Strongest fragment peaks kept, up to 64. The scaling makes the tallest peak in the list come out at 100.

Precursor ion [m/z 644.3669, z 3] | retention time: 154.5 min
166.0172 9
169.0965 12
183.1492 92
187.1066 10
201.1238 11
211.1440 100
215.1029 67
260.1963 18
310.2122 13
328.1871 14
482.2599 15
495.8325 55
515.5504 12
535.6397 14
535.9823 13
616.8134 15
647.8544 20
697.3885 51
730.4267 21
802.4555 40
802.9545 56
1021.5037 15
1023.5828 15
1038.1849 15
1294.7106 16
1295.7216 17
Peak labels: 187.1066 (a(2)) | 215.1029 (b(2)) | 260.1963 (y(2)) | 310.2122 (int(PIV)) | 328.1871 (b(3)) | 482.2599 (int(PIVGD)) | 647.8544 (y(12)++) | 697.3885 (y(13)++) | 802.4555 (y(15)++) | 802.9545 (y(15)++ M+1) | 1023.5828 (y(9)) | 1294.7106 (y(12)) | 1295.7216 (y(12) M+1)
ID: VDIPIVGDVGHVLEDILK (prob. 0.90)
PTMs: none | Precursor mass error: +0.7 ppm | Bonds covered: 6 of 17 | Source protein: Acetolactate synthase (ilvB, Q3V7J4) | Location: 316-333 | Neutral mass: 1930.079 Da

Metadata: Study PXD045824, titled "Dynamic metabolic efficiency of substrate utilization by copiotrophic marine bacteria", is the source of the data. Organisms in this study: Alteromonas macleodii and Ruegeria pomeroyi DSS-3. Sample conditions: strain: DSS-3; material: cells; medium: acetate. Enzyme used for proteolysis: trypsin. Instrument for these spectra: Orbitrap Fusion.